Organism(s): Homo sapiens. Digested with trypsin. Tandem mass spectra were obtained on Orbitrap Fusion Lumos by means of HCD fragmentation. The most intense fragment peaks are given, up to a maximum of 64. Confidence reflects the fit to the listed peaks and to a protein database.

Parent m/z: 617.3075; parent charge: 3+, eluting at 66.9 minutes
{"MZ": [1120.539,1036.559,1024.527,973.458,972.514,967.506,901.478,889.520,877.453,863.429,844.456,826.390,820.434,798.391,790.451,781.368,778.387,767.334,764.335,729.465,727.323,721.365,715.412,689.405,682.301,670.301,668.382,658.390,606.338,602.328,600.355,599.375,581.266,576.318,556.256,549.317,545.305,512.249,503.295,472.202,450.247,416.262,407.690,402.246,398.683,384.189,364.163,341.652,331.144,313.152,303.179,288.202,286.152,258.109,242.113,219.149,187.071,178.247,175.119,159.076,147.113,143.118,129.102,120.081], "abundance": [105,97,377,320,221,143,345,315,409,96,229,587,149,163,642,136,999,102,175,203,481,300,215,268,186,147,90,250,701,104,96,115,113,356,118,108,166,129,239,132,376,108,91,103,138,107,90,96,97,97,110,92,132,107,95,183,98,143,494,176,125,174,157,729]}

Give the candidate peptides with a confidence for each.
PGSAAQTNSM[Oxidation]VTLGC[Carbamidomethyl]LVK
Posterior probability: 99%

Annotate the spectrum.
790.451 y7
576.318 y5
889.520 y8
689.405 y6
129.102 y1-H2O
512.249 b6
147.113 y1
384.189 b5
313.152 b4
1036.559 y9
242.113 b3

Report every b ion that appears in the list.
b3, b4, b5 and b6.

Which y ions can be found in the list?
y1, y5, y6, y7, y8 and y9.